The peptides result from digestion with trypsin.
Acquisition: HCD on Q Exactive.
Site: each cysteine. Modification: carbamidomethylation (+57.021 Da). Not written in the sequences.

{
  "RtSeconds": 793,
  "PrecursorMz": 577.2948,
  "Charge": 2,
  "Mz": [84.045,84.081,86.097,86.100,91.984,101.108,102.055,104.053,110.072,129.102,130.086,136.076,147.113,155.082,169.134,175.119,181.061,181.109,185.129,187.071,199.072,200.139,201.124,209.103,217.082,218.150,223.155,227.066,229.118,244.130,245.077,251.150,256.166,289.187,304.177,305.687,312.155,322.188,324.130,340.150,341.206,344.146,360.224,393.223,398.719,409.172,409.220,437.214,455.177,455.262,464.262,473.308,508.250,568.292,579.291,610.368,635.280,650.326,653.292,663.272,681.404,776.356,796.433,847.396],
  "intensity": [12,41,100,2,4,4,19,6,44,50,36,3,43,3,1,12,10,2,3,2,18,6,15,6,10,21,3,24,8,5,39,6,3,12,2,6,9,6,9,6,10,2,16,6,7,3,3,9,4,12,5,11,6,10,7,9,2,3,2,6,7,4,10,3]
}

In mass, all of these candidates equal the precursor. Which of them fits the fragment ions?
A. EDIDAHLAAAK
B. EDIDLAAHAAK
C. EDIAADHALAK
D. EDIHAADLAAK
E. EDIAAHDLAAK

Answer: A

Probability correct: 99%
Peak labels: {"E-H2O immonium": 84.045, "K-NH3 immonium": 84.081, "L/I immonium": 86.097, "K immonium": 101.108, "a1": 102.055, "H immonium": 110.072, "y1-H2O": 129.102, "y1-NH3": 130.086, "y1": 147.113, "internal-AH-CO": 181.109, "internal-LA": 185.129, "internal-DA": 187.071, "y2-H2O": 200.139, "y2-NH3": 201.124, "internal-AH": 209.103, "a2": 217.082, "y2": 218.150, "internal-HL-CO": 223.155, "b2-H2O": 227.066, "internal-DI": 229.118, "b2": 245.077, "internal-HL": 251.150, "internal-LAA": 256.166, "y3": 289.187, "y6^2": 305.687, "internal-AHL": 322.188, "internal-DAH": 324.130, "b3-H2O": 340.150, "y7^2": 341.206, "internal-DID": 344.146, "y4": 360.224, "internal-AHLA": 393.223, "y8^2": 398.719, "internal-IDAH": 437.214, "b4-H2O": 455.177, "y9^2": 455.262, "y5": 473.308, "p-H2O^2": 568.292, "y6": 610.368, "b6-H2O": 663.272, "y7": 681.404, "b7-H2O": 776.356, "y8": 796.433, "b8-H2O": 847.396}